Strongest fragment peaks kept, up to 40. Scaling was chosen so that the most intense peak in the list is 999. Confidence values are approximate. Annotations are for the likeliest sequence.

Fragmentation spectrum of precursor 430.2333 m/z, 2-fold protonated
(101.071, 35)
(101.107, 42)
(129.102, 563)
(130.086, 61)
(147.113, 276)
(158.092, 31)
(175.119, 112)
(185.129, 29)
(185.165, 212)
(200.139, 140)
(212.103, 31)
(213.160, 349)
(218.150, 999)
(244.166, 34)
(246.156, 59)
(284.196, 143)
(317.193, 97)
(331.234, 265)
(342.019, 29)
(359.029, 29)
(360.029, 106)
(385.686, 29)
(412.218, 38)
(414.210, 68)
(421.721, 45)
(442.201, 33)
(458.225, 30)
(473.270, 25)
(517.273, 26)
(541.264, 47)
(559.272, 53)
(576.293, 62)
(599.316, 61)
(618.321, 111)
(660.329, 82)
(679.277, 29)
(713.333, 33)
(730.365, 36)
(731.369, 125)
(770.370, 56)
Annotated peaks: y(1) +R = 175.119, y(2) +A = 246.156, y(6) = 660.329, y(7) +A = 731.369, b(2) +KA = 200.139, y(1)-NH3 = 158.092, a(1) = 101.107, prec-NH3 2+ = 421.721
Peptide call: KAAEDVAR, good
Molecular formula: C35H62N12O13
Theoretical neutral mass: 858.4559 Da
Precursor mass error: -4.5 ppm
Cleavages seen: 4 of 7
Source protein: Polynucleotide adenylyltransferase/metal dependent phosphohydrolase (Amuc_1636, B2UM12)
Position in protein: 12-19
Neutral mass: 858.452 Da
Order not fixed by the main ion series: A3-V6

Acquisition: In terms of species, the sample is from Akkermansia muciniphila ATCC BAA-835. Conditions of this sample: strain: MucT (ATCC BAA-835); material: cells; medium: basal medium; treatment: vehicle control; time: 21 h. The digestion used trypsin. Instrument = Orbitrap Exploris 480; fragmentation = HCD.